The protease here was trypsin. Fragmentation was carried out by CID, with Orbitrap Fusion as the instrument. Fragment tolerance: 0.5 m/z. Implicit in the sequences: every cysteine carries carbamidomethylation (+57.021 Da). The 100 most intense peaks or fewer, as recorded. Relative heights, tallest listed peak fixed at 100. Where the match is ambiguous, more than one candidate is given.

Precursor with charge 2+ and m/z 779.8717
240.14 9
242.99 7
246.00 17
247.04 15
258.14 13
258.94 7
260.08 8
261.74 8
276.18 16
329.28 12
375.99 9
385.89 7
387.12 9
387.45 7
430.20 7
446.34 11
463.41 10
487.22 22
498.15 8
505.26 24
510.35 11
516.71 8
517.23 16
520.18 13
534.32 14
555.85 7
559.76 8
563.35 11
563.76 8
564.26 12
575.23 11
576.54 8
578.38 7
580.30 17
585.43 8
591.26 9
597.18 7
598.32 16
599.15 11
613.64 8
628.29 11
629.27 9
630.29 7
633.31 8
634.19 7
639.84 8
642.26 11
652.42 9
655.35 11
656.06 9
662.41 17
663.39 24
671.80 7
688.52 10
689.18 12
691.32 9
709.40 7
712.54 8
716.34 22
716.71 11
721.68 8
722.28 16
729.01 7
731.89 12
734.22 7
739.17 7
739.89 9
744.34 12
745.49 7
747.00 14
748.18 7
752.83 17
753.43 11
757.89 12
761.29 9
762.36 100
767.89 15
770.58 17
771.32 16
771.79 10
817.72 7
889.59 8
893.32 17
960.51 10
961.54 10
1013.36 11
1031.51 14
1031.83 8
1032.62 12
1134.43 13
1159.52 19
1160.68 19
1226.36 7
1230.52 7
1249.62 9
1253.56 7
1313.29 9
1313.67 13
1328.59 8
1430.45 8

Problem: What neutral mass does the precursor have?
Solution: 1557.729 Da, where the mass equals 2 times (m/z − 1.00728).

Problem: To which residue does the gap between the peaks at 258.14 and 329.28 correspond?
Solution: The gap is 71.14, which matches alanine (A), residue mass 71.04.

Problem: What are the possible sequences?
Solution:
1. DAAAAGAAADKAEAEAR - 98%

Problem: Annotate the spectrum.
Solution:
240.14,b3-18
246.00,y2
258.14,b3
329.28,b4
446.34,y4
510.35,b7-18
575.23,y5
580.30,y12^2
628.29,y6-18
889.59,y8
960.51,y9
1031.51,y10
1159.52,y12
1230.52,y13
1313.67,b15

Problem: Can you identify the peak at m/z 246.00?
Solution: The peak at m/z 246.00 is y2: the last 2 residues (AR), charge 1+.

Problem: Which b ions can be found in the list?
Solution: b3, b4 and b15.